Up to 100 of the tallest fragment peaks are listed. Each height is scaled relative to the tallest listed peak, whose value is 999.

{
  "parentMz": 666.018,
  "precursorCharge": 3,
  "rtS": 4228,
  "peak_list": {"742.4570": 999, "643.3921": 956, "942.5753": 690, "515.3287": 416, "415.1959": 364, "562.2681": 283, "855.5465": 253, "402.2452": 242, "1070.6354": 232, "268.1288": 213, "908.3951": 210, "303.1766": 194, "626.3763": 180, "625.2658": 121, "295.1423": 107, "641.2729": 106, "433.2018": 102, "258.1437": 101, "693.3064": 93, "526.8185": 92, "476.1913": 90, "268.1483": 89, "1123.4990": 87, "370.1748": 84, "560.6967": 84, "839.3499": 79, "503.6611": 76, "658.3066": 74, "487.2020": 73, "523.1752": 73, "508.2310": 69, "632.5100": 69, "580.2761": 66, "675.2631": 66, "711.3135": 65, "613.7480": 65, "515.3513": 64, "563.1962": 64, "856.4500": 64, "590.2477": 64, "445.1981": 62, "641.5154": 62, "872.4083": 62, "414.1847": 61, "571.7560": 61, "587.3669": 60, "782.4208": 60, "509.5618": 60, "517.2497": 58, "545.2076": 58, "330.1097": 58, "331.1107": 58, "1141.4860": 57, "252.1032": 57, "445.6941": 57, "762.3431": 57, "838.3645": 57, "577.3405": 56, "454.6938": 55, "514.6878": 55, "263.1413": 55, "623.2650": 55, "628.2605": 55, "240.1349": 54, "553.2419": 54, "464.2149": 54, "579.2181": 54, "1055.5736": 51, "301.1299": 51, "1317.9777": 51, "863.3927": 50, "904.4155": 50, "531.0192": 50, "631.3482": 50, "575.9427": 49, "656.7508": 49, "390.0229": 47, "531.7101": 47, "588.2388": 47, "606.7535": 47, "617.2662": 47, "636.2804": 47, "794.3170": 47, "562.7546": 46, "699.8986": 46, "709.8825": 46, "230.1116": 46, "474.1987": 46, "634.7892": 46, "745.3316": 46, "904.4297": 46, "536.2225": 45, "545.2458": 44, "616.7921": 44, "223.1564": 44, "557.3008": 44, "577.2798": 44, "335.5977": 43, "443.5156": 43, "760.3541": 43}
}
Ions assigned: 303.18 y2 +QR | 402.25 y3 +V | 515.33 y4 +L | 643.39 y5 +Q | 742.46 y6 +V | 855.55 y7 +I | 942.58 y8 +S | 1070.64 y9 +Q | 782.42 y13++ | 433.20 b3 +E(+57.02)VF | 580.28 b4 +F | 711.31 b5 +M | 1141.49 b9 | 526.82 y9-H2O++ | 577.34 y10-H2O++ | 268.13 b2-H2O | 415.20 b3-H2O | 562.27 b4-H2O | 693.31 b5-H2O | 908.40 b7-H2O | 1123.50 b9-H2O | 258.14 a2 | 230.11 TQ internal | 295.14 FF internal
Peptide candidates:
* E(+57.02)VFFMNTQSIVQLVQR (0.35)
* (+57.02)-EVFFMNTQSIVQLVQR (0.15)
* other (0.50)
Neutral mass: 1995.032 Da

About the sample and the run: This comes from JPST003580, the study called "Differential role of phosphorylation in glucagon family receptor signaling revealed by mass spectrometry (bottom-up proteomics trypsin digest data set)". Species: Homo sapiens. Recorded for this sample: strain: FreeStyle 293-F; material: cells; treatment: biotinylated GCGR antagonist; dose: 1 µM; time: 10 min. For digestion, trypsin was used.